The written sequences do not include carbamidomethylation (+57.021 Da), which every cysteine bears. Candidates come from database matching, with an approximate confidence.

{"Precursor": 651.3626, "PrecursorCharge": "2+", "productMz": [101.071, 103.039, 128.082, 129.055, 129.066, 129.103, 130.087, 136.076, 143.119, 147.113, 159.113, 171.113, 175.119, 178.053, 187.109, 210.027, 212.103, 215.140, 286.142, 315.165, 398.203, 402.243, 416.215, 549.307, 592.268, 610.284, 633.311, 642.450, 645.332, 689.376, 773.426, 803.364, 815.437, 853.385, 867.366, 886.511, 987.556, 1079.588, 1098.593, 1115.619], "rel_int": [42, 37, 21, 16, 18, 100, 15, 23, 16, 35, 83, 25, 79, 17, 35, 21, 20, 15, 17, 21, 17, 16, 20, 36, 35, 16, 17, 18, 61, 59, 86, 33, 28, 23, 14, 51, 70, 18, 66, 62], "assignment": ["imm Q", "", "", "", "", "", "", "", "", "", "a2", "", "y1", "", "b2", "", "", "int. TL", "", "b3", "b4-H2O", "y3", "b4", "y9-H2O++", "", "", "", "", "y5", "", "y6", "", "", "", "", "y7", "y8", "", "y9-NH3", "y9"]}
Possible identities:
1. SVQTLKNEVQR [near certain, 99%]
Mods: none
Elemental formula: C54H96N18O19
Calculated mass: 1300.7099 Da
Mass error: +0.6 ppm
Explained intensity: 54%
Cleavages seen: 7 of 10
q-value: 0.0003
From protein: Vacuolar basic amino acid transporter 4 (VBA4, Q04602)
Precursor neutral mass: 1300.711 Da
Residues whose order the peaks leave open: S1-V2, N7-E8, V9-Q10

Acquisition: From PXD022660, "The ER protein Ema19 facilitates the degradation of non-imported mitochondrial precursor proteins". Organisms in this study: Chlamydomonas reinhardtii and Saccharomyces cerevisiae. The study asks how the ER membrane protein Ema19 affects the fate of mitochondrial precursor proteins that fail to be imported in yeast. Conditions of this sample: material: cell lysate; medium: full medium with 2% glucose; extract: GFP-Trap co-immunoprecipitation, on-bead tryptic digest. Enzymatic digestion was performed using trypsin. Instrument: Q Exactive HF. Multiply charged fragments may be listed at their singly charged m/z, since the data were charge-deconvoluted.